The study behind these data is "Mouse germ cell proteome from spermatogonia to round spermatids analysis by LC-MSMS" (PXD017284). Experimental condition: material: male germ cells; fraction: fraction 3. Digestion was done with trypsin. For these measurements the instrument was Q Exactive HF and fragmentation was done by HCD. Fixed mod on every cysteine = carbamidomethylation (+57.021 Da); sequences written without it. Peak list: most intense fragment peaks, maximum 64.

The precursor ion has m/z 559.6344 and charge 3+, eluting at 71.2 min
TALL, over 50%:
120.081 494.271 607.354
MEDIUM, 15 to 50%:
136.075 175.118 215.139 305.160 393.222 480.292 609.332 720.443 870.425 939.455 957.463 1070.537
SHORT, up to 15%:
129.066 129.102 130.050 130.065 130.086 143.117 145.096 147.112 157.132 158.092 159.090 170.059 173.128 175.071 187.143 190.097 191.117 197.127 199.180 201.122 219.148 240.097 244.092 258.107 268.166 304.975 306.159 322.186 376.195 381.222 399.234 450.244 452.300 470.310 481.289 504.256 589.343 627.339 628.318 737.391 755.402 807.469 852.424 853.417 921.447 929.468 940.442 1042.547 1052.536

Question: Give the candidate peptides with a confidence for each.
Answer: ELRVEQDSLLTAFR - secure

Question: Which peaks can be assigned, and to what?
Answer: 120.081 = immonium F | 158.092 = y1-NH3 | 173.128 = internal SL-CO | 175.118 = y1 | 191.117 = b3-H2O^2 | 201.122 = internal SL | 215.139 = a2 | 240.097 = internal EQ-H2O | 244.092 = internal QD | 258.107 = internal EQ | 305.160 = y2-NH3 | 322.186 = y2 | 376.195 = y3-NH3 | 381.222 = b3-H2O | 393.222 = y3 | 399.234 = b3 | 480.292 = b4-H2O | 494.271 = y4 | 589.343 = y5-H2O | 607.354 = y5 | 609.332 = b5-H2O | 627.339 = b5 | 720.443 = y6 | 737.391 = b6-H2O | 755.402 = b6 | 807.469 = y7 | 852.424 = b7-H2O | 870.425 = b7 | 929.468 = a8 | 939.455 = b8-H2O | 940.442 = b8-NH3 | 957.463 = b8 | 1042.547 = a9 | 1052.536 = b9-H2O | 1070.537 = b9

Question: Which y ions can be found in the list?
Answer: y1, y2, y3, y4, y5, y6 and y7.